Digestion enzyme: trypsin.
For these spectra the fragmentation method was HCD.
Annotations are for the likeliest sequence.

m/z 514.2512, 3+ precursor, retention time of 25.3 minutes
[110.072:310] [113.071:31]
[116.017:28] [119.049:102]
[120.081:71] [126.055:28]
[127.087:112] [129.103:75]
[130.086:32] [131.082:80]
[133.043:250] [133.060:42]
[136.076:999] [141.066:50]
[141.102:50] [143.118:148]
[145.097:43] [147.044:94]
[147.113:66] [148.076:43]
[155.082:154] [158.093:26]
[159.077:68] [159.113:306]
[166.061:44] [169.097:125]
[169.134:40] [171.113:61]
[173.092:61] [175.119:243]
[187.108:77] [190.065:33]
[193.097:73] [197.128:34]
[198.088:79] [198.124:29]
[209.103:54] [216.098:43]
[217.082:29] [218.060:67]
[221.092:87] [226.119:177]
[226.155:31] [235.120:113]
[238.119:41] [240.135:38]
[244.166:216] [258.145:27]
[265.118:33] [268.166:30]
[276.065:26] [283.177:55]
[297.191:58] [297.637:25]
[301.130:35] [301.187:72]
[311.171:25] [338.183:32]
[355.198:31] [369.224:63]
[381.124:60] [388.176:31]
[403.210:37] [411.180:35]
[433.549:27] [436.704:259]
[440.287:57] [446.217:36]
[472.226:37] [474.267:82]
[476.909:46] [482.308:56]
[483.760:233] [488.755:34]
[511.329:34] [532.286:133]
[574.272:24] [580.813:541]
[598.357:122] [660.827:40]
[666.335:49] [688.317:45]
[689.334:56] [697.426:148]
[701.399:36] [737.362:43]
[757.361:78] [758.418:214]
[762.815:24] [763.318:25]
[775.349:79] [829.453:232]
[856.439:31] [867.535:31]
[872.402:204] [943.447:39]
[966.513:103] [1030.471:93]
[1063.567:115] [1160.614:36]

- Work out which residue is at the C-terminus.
  Arginine (R).

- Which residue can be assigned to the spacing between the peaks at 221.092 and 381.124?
  With a residue mass of 160.031, cysteine (C) with carbamidomethylation matches the gap of 160.032.

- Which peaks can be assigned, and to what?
  * 175.119 = y1
* 474.267 = y4
* 701.399 = y7
* 758.418 = y8
* 829.453 = y9
* 966.513 = y10
* 483.760 = y10++
* 1063.567 = y11
* 532.286 = y11++
* 1160.614 = y12
* 580.813 = y12++
* 660.827 = y13++
* 689.334 = y14++
* 221.092 = b2
* 381.124 = b3
* 158.093 = y1-NH3
* 193.097 = a2
* 403.210 = PPHA internal
* 110.072 = H immonium
* 133.043 = C(cam) immonium
* 136.076 = Y immonium

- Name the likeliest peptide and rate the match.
  YGC(+57.02)PPHAGGGIGLER
Reliability: 99%
Other possibilities: -
Likely also present: GTGIVSAPVPK, 2+, precursor 513.30. Ions: y1 147.113, b2 159.077, b3 216.098, y2 244.166, y4 440.287, y6 598.357, y7 697.426, y9 867.535